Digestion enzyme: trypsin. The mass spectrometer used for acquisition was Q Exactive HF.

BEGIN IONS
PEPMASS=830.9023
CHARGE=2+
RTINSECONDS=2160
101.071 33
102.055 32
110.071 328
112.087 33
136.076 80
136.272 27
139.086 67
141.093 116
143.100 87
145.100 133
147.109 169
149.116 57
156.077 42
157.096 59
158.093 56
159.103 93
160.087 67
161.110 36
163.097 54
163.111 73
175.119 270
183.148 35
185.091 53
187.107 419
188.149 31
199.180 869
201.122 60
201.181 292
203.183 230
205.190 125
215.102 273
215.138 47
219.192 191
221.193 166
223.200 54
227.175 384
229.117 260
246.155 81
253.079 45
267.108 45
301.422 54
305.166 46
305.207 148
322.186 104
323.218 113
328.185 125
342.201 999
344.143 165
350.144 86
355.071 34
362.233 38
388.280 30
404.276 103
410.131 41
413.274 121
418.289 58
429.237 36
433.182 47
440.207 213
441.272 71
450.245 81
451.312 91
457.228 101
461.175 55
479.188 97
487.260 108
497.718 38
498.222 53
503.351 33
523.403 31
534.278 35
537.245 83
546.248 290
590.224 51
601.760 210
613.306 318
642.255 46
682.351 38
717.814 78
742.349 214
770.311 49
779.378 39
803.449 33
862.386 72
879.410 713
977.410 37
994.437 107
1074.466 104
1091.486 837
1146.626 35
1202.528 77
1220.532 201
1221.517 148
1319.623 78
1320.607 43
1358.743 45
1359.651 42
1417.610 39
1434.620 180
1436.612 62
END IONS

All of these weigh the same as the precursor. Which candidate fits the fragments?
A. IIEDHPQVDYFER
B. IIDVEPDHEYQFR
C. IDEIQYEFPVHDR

B - IIDVEPDHEYQFR. b and y ions matched in the spectrum: 4 for A, 17 for B and 2 for C.

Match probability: 99%
Peak labels: 342.201 b3; 199.180 a2; 1091.486 y8; 879.410 y6; 187.107 internal DV-CO; 227.175 b2; 110.071 immonium H; 613.306 y4; 546.248 y8²⁺; 215.102 internal DV; 175.119 y1; 229.117 internal ID; 742.349 y5; 440.207 y6²⁺; 601.760 y9-H2O²⁺; 1220.532 y9; 1434.620 y11; 344.143 internal DVE; 328.185 internal IDV; 413.274 a4; 994.437 y7; 322.186 y2; 1074.466 y8-NH3; 457.228 internal IDVE; 479.188 internal EPDH; 350.144 internal PDH; 537.245 y8-H2O²⁺; 450.245 y3; 136.076 immonium Y; 717.814 y11²⁺; 1202.528 y9-H2O; 862.386 y6-NH3; 441.272 b4; 201.122 internal ID-CO; 158.093 y1-NH3; 770.311 internal PDHEYQ; 267.108 internal HE; 1417.610 y11-NH3; 497.718 y7²⁺; 977.410 y7-NH3; 101.071 immonium Q; 112.087 immonium R-NH3; 102.055 immonium E